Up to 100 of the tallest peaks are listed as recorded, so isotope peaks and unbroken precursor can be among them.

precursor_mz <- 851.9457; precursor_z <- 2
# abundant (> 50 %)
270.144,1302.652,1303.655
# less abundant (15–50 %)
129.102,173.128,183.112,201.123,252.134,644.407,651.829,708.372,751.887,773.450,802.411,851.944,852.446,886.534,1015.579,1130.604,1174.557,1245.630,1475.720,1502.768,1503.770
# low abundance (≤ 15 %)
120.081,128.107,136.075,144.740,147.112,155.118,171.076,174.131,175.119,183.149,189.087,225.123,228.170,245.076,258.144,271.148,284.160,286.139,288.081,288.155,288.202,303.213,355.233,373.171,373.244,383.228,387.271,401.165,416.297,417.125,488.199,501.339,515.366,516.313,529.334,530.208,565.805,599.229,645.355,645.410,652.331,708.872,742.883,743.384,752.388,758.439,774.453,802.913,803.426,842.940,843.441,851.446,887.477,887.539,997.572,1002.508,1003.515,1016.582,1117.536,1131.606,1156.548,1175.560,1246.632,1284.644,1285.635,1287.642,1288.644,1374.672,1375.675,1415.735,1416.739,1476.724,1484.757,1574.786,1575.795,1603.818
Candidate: VTSIGDDELEEVIRK [very high]
PTMs: none
Formula: C72H123N19O28
Theoretical neutral mass: 1701.8785 Da
Mass error: -1.0 ppm
Intensity explained: 78%
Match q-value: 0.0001
Organism: Acetivibrio thermocellus
Order not shown by the fragments: none
Fragment ions:
- 147.112: y1
- 303.213: y2
- 416.297: y3
- 515.366: y4
- 644.407: y5
- 773.450: y6
- 886.534: y7
- 1015.579: y8
- 1130.604: y9
- 565.805: y9 2+
- 1245.630: y10
- 1302.652: y11
- 651.829: y11 2+
- 1415.735: y12
- 708.372: y12 2+
- 1502.768: y13
- 751.887: y13 2+
- 1603.818: y14
- 802.411: y14 2+
- 201.123: b2
- 288.155: b3
- 129.102: y1-H2O
- 997.572: y8-H2O
- 1284.644: y11-H2O
- 1484.757: y13-H2O
- 742.883: y13-H2O 2+
- 183.112: b2-H2O
- 270.144: b3-H2O
- 383.228: b4-H2O
- 173.128: a2
- 842.940: precursor-H2O 2+
- 851.944: precursor 2+
- 171.076: int(TS-H2O)
- 189.087: int(TS)
- 245.076: int(DE)
- 258.144: int(SIG)
- 286.139: int(IGD)
- 288.081: int(GDD)
- 373.171: int(SIGD)
- 401.165: int(IGDD)
- 417.125: int(GDDE)
- 174.131: a2 iso1
- 271.148: b3-H2O iso1
- 645.410: y5 iso1
- 652.331: y11 2+ iso1
- 708.872: y12 2+ iso1
- 743.384: y13-H2O 2+ iso1
- 752.388: y13 2+ iso1
- 774.453: y6 iso1
- 802.913: y14 2+ iso1
- 843.441: precursor-H2O 2+ iso1
- 852.446: precursor 2+ iso1
- 887.539: y7 iso1
- 1016.582: y8 iso1
- 1131.606: y9 iso1
- 1246.632: y10 iso1
- 1303.655: y11 iso1
- 1416.739: y12 iso1
- 1503.770: y13 iso1

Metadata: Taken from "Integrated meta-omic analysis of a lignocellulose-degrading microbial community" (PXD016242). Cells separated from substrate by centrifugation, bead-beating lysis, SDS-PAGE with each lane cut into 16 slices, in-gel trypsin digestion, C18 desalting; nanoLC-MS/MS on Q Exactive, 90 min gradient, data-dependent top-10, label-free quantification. Sample conditions: organism: SEM1b microbial consortium (Ruminiclostridium thermocellum, Coprothermobacter proteolyticus, Methanothermobacter thermautotrophicus and others); material: cells from culture; medium: spruce cellulose medium; time: 18 h. Peptides were generated by digestion with trypsin. The peptide ions were fragmented by HCD; the mass spectrometer was Q Exactive.